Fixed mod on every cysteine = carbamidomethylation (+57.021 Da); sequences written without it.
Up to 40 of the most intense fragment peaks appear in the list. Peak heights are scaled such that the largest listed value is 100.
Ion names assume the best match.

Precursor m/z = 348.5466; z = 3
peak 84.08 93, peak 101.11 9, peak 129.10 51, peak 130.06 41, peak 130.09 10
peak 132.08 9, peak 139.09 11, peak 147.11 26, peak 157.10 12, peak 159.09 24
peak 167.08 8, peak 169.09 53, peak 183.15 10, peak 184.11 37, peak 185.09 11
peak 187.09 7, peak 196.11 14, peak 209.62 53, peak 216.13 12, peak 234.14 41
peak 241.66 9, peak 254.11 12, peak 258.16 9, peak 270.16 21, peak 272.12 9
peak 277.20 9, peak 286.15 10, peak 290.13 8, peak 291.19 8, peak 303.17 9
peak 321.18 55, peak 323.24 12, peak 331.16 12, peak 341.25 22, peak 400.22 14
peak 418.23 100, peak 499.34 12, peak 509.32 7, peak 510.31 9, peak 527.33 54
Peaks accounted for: 147.11 y1+, 234.14 y2+, 321.18 y3+, 418.23 y4+, 209.62 y4++, 341.25 b3+, 527.33 b4+, 129.10 y1-H2O+, 130.09 y1-NH3+, 216.13 y2-H2O+, 303.17 y3-H2O+, 400.22 y4-H2O+, 323.24 b3-H2O+, 509.32 b4-H2O+, 510.31 b4-NH3+, 101.11 a1+, 499.34 a4+, 157.10 int. PS-CO, 167.08 int. PS-H2O, 185.09 int. PS, 254.11 int. PSS-H2O, 258.16 int. VW-CO, 272.12 int. PSS, 286.15 int. VW, 84.08 imm. K-NH3, 159.09 imm. W
Best match: KLVWVPSSK [99%]
Elemental formula: C50H82N12O12; Mass error: +0.4 ppm; Matched intensity: 73%; Bond coverage: 6 of 8; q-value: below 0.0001; Protein: Myosin-9 (Myh9, Q8VDD5); Residues whose order the peaks leave open: K1-V3

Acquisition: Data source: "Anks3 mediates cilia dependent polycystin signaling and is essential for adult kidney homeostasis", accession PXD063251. Source species: Mus musculus. Sample details: strain: Pkd1 flox/flox; Pax8rtTA; TetOCre; material: primary kidney cell culture; extract: anti-Anks3 immunoprecipitate, 75 kDa gel band. Protease: trypsin. Instrument for these spectra: Q Exactive Plus.